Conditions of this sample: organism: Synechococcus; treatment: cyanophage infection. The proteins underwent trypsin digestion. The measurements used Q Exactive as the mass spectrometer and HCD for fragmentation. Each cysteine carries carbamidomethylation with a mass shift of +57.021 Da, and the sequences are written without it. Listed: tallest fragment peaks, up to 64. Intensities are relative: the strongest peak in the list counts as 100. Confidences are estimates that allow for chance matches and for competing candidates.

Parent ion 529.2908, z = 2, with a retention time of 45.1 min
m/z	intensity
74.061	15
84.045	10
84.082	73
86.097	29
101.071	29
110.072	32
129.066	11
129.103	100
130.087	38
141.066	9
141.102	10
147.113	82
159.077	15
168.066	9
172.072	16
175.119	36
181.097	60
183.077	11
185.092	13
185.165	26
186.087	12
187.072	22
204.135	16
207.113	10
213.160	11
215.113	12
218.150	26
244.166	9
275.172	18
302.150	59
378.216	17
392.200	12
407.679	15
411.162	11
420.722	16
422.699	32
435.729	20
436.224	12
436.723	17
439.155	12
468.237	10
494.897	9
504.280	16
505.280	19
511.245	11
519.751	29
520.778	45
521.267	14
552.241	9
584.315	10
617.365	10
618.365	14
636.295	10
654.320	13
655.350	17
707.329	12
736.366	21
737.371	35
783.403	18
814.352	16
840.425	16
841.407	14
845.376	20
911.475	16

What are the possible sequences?
RQEGLAQGAK
How sure: high

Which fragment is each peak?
[(129.103, "y1-H2O"), (147.113, "y1"), (84.082, "immonium K-NH3"), (520.778, "precursor-NH3++"), (130.087, "y1-NH3"), (86.097, "immonium L/I"), (101.071, "immonium Q"), (218.150, "y2"), (783.403, "b7"), (275.172, "y3"), (655.350, "b6"), (911.475, "b9"), (840.425, "b8"), (420.722, "b8++"), (84.045, "immonium E-H2O"), (584.315, "b5")]

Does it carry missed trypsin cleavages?
Cleavage was missed after R1, for a total of 1.